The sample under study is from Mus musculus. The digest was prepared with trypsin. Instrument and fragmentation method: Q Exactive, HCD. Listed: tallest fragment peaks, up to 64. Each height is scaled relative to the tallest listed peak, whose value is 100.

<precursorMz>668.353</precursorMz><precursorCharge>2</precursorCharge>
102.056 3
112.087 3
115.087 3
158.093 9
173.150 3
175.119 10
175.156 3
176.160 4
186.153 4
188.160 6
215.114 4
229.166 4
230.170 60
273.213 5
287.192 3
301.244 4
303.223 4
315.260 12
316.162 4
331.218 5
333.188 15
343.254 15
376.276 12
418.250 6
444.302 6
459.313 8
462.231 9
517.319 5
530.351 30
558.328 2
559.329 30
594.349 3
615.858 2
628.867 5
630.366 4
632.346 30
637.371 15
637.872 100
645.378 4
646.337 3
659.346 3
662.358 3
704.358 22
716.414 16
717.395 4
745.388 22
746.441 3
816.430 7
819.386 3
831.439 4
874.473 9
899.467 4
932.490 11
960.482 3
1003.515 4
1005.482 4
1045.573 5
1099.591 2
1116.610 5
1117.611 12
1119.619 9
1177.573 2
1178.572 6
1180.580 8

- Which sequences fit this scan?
  [TMT6plex]-TSVDLEETGR
Certainty: 0.99
Competing matches: -

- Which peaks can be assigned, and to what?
  intact tag 230.170
b4 632.346
y6 704.358
y3 333.188
y1 175.119
y1-17 158.093
b6 874.473
y4 462.231
b2 418.250
b1 331.218
b3 517.319
y2-17 215.114
y9 1005.482
b7 1003.515
a1 303.223
y3-17 316.162
Imm-E 102.056
Imm-R-17 112.087
prec-18^2 659.346
y7 819.386